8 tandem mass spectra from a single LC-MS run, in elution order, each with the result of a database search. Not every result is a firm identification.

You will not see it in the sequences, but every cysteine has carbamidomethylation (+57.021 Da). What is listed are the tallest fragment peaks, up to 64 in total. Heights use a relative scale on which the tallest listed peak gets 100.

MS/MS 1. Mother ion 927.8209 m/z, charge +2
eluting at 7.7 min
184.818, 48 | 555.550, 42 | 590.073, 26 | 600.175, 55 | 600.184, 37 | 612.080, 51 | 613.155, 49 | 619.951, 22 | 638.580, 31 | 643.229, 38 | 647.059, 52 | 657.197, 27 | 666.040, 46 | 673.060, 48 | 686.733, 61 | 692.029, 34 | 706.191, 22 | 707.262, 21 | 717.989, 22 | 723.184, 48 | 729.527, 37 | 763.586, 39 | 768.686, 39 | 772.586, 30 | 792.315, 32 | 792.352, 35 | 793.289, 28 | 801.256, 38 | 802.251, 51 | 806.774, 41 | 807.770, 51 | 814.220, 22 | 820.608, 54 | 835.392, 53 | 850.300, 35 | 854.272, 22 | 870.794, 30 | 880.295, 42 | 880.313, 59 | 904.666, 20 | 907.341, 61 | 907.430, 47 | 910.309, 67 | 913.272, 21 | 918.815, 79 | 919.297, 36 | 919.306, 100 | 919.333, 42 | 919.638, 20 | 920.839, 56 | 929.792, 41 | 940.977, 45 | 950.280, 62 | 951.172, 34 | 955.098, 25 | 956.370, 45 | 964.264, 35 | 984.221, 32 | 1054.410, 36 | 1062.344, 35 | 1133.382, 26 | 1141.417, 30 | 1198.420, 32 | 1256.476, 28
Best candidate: NQGGY[+79.9663]GGSSSSSSY[+79.9663]GSGR (fair)
Ions assigned: 600.184 b5, 657.197 b6, 793.289 y7, 801.256 b8, 806.774 y16 2+, 870.794 y17 2+, 880.313 y8, 918.815 prec-H2O 2+, 919.306 prec-NH3 2+, 1062.344 b11, 1141.417 y11, 1198.420 y12

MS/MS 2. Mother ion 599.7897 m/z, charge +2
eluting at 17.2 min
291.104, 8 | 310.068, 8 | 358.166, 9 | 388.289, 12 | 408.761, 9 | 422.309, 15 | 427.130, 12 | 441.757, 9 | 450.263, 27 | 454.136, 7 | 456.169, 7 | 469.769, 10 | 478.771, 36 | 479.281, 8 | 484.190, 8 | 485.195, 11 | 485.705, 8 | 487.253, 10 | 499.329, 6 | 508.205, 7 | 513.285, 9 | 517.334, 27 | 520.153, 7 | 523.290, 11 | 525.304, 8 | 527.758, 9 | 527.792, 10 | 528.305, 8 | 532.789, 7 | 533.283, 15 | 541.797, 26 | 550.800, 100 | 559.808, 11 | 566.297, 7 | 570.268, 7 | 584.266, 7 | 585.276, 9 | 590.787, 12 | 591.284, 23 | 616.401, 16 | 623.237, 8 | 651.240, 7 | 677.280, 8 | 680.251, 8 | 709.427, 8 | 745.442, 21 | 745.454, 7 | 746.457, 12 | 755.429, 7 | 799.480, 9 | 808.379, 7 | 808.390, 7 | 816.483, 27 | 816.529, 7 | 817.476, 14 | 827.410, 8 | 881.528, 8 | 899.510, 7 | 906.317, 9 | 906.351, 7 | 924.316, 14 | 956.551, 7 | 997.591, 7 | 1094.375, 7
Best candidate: GSGT[+79.9663]AEVELKK (firm)
Chemical formula: C47H84N13O21P
Ions assigned: 388.289 y3, 450.263 y8-H3PO4 2+, 454.136 b5, 478.771 y9-H3PO4 2+, 485.195 b6-H3PO4, 499.329 y4-H2O, 517.334 y4, 527.758 y9 2+, 550.800 prec-H3PO4 2+, 584.266 b7-H3PO4, 590.787 prec-H2O 2+, 591.284 prec-NH3 2+, 616.401 y5, 745.442 y6, 816.483 y7, 899.510 y8-H3PO4, 906.351 b9-H2O, 956.551 y9-H3PO4

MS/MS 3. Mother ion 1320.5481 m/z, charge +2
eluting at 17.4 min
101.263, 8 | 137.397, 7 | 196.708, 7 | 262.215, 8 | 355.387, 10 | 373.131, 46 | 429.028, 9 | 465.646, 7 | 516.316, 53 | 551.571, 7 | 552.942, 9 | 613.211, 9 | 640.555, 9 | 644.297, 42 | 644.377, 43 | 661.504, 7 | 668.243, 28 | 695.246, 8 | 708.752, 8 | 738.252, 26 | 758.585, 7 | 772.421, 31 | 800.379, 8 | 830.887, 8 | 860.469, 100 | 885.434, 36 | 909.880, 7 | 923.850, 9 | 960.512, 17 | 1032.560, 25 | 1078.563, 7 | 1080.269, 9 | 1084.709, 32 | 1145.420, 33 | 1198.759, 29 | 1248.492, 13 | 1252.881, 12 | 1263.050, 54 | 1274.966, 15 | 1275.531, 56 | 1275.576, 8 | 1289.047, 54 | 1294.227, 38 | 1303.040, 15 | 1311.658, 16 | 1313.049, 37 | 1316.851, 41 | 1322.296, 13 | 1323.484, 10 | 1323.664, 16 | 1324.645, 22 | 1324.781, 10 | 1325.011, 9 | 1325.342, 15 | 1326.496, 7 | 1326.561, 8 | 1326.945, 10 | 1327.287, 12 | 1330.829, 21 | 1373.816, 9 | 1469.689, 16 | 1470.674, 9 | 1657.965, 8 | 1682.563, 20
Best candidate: M[+15.9949]AEESSSSSSSSS[+79.9663]PTAATSQQQQLK (speculative) / M[+15.9949]AEESSSSSSSSSPT[+79.9663]AATSQQQQLK (speculative) / M[+15.9949]AEESSSSSSSS[+79.9663]SPTAATSQQQQLK (speculative)
The doubt is over which residue is modified.
Ions assigned for the leading candidate: 516.316 y4, 644.377 y5, 738.252 b7, 772.421 y6, 960.512 y8

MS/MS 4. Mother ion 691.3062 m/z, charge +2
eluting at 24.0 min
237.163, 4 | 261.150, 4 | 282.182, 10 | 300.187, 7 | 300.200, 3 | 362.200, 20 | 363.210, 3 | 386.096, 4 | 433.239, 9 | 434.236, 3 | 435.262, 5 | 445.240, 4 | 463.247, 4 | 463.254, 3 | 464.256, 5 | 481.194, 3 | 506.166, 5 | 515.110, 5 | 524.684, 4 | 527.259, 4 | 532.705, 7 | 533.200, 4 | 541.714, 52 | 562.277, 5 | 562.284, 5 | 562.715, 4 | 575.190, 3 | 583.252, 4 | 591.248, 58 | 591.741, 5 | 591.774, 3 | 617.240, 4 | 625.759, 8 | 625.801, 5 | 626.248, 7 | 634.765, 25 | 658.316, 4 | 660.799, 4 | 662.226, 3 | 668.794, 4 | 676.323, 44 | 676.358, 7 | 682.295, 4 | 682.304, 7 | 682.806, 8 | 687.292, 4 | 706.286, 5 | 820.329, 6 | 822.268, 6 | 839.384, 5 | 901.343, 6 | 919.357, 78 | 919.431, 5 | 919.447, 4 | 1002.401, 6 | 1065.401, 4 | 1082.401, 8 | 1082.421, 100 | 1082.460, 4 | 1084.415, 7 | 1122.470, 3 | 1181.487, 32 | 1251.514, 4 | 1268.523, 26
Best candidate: ISVYY[+79.9663]NEATGGK (firm)
Chemical formula: C58H89N14O23P
Ions assigned: 282.182 b3-H2O, 362.200 y4, 433.239 y5, 435.262 a4, 463.254 b4, 506.166 VYY[+79.9663] internal, 532.705 y9-H2O 2+, 533.200 y9-NH3 2+, 541.714 y9 2+, 562.284 y6, 591.248 y10 2+, 625.759 y11-H2O 2+, 626.248 y11-NH3 2+, 634.765 y11 2+, 658.316 y7-H2O, 676.323 y7, 682.304 prec-H2O 2+, 682.806 prec-H2O 2+ iso1, 706.286 b5, 820.329 b6, 901.343 y8-H2O, 919.357 y8, 1002.401 b8-H2O, 1065.401 y9-NH3, 1082.421 y9, 1181.487 y10, 1268.523 y11

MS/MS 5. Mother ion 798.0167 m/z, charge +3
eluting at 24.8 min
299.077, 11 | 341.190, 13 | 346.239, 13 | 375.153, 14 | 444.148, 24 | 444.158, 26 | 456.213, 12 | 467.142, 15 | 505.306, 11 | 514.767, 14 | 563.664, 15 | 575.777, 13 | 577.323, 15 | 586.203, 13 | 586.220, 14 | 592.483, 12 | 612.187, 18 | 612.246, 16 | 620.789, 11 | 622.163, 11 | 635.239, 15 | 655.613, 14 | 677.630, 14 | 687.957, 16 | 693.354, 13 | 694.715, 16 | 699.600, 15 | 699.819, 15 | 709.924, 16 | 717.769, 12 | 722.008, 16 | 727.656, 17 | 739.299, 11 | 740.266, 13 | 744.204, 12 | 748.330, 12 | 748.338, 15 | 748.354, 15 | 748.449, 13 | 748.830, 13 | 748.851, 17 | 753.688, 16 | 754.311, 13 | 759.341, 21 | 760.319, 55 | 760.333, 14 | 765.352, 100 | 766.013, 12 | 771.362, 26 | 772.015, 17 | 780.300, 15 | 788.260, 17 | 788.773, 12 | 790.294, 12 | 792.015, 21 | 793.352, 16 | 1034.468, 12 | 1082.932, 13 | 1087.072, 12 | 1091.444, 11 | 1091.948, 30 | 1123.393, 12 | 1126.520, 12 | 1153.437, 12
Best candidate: IPSTENSS[+79.9663]QEISVEERT[+79.9663]PTK (speculative) / IPSTENS[+79.9663]SQEISVEERT[+79.9663]PTK (speculative) / IPS[+79.9663]TENSSQEISVEERT[+79.9663]PTK (speculative) / IPSTENSS[+79.9663]QEIS[+79.9663]VEERTPTK (speculative)
The doubt is over which residue is modified.
Ions assigned for the leading candidate: 514.767 y9-H3PO4 2+, 748.851 y12 2+, 760.319 y19 3+, 765.352 prec-H3PO4 3+, 792.015 prec-H2O 3+, 793.352 y6-H2O, 1082.932 y18-NH3 2+, 1091.444 y18 2+, 1126.520 y9, 1153.437 b10

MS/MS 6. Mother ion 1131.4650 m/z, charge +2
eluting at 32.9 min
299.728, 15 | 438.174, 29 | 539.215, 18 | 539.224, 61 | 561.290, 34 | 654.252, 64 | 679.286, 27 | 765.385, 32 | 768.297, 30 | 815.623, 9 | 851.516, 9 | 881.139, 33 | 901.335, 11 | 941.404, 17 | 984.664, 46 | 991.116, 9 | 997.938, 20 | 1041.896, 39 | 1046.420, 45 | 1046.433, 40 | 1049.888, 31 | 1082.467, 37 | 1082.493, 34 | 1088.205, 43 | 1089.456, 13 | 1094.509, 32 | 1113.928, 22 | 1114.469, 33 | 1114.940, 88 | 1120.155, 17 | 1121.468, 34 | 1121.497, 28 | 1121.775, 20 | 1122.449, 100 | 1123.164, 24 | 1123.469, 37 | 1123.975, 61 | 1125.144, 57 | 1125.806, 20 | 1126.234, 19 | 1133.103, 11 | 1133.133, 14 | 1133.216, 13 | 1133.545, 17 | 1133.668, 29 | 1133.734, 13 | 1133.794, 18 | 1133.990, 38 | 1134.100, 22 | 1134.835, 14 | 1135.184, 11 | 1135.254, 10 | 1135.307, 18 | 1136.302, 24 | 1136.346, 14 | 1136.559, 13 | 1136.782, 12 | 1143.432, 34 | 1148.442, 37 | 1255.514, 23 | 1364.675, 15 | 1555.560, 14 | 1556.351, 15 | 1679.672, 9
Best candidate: GNHETDNMNQIY[+79.9663]GFEGEVK (good)
Chemical formula: C92H137N26O37PS
Ions assigned: 438.174 b4, 539.224 b5, 561.290 y5, 654.252 b6, 765.385 y7, 768.297 b7, 1082.493 prec-H3PO4 2+, 1121.497 y9

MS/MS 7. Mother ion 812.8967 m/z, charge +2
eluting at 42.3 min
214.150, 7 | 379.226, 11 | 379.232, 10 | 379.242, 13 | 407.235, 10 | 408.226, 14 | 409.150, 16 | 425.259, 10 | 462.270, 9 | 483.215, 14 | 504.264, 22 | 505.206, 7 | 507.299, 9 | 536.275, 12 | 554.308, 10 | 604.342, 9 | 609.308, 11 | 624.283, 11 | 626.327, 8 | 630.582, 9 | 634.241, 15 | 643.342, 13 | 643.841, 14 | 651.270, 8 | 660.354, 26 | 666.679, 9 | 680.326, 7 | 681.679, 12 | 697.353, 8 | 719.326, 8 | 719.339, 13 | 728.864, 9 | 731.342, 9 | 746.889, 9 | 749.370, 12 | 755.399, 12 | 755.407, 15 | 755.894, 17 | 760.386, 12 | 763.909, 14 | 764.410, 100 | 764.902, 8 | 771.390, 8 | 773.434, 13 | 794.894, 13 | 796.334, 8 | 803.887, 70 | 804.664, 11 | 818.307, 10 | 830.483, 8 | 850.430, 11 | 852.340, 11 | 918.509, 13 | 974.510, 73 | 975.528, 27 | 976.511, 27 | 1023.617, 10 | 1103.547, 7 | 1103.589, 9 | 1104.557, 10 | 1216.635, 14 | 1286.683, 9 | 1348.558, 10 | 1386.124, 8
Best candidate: QLS[+79.9663]LEGSGLGVEDLK (firm)
Chemical formula: C66H114N17O28P
Ions assigned: 214.150 a2, 409.150 b3, 504.264 y4, 505.206 b4-NH3, 634.241 b5-NH3, 651.270 b5, 660.354 y6, 697.353 b7-H3PO4, 763.909 prec-H3PO4 2+, 773.434 y7, 803.887 prec-H2O 2+, 852.340 b8, 974.510 y10, 1103.547 y11, 1216.635 y12, 1348.558 b13-NH3

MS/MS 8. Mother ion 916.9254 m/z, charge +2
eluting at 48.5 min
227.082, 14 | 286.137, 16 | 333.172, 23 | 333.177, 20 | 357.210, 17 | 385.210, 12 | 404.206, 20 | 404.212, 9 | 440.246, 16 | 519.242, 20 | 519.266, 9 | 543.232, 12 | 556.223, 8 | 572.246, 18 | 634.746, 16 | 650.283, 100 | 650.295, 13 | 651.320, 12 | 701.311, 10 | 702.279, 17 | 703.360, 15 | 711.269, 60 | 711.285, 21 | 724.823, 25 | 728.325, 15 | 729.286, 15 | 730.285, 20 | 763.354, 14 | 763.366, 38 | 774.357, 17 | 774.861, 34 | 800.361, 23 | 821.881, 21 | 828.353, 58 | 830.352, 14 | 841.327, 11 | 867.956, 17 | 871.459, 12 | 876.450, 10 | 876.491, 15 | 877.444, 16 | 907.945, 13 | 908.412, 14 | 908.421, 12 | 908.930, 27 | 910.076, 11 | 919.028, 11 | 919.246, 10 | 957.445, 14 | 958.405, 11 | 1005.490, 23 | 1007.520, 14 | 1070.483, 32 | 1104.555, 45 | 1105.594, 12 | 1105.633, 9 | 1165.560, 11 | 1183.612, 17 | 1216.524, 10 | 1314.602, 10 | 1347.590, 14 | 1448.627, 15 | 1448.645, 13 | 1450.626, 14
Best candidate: VGEVTY[+79.9663]VELLMDAEGK (firm)
Chemical formula: C77H126N17O30PS
Ions assigned: 286.137 b3, 333.177 y3, 385.210 b4, 404.212 y4, 519.242 y5, 650.283 y6, 711.269 b6-H2O, 724.823 y12 2+, 729.286 b6, 763.366 y7, 774.357 y13 2+, 800.361 a7, 828.353 b7, 876.450 y8, 908.412 prec-NH3 2+, 1005.490 y9, 1070.483 b9, 1104.555 y10, 1165.560 b10-H2O, 1314.602 b11, 1347.590 y11, 1448.645 y12

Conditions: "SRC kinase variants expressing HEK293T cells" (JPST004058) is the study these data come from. organism=Homo sapiens. Experimental condition: strain: HEK293T; material: cell lysate; extract: TiO2 phosphopeptide enrichment. The protein sample was treated with trypsin for digestion.